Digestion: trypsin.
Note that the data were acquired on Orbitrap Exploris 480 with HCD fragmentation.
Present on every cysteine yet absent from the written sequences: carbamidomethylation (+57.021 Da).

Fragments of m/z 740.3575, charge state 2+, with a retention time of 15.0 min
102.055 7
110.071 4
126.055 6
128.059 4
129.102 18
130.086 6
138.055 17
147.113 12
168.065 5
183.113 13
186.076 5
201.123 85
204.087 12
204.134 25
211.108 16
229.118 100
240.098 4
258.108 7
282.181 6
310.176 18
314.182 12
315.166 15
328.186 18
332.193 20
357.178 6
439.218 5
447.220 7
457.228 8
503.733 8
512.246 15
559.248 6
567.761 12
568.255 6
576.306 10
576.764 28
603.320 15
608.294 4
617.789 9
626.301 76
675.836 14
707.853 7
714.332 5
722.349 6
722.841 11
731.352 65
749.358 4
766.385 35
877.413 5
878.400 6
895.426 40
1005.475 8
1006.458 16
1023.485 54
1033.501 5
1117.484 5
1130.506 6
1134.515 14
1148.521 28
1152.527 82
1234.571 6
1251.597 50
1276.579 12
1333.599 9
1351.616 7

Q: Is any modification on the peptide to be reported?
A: No reportable modification.

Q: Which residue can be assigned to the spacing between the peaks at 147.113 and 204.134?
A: The observed gap, 57.021, agrees with the residue mass of glycine (G), 57.021.

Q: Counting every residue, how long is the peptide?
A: Length: 12 residues.

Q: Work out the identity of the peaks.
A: a_1 102.055, y_1-H2O 129.102, y_1-NH3 130.086, y_1 147.113, a_2 201.123, y_2 204.134, b_2-H2O 211.108, b_2 229.118, int(EQ-H2O) 240.098, int(EQ) 258.108, b_3-H2O 310.176, y_3-H2O 314.182, y_3-NH3 315.166, b_3 328.186, y_3 332.193, int(VEQ) 357.178, b_4-H2O 439.218, y_4 447.220, b_4 457.228, y_8-NH3^2 503.733, y_8^2 512.246, y_9-H2O^2 567.761, b_5-NH3 568.255, y_9^2 576.764, y_5 603.320, y_10-NH3^2 617.789, y_10^2 626.301, y_11^2 675.836, b_6 714.332, prec-H2O^2 731.352, y_6-NH3 749.358, y_6 766.385, y_7-H2O 877.413, y_7-NH3 878.400, y_7 895.426, y_8-H2O 1005.475, y_8-NH3 1006.458, y_8 1023.485, b_8 1033.501, b_9-H2O 1130.506, y_9-H2O 1134.515, b_9 1148.521, y_9 1152.527, y_10-NH3 1234.571, y_10 1251.597, b_10 1276.579, b_11 1333.599

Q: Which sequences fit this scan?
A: EVVEQEYRDQGK - 99%

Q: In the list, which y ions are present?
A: y1, y2, y3, y4, y5, y6, y7, y8, y9, y10 and y11.

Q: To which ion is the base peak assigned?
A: The m/z 229.118 peak is b_2, meaning the first 2 residues (EV), charge 1+.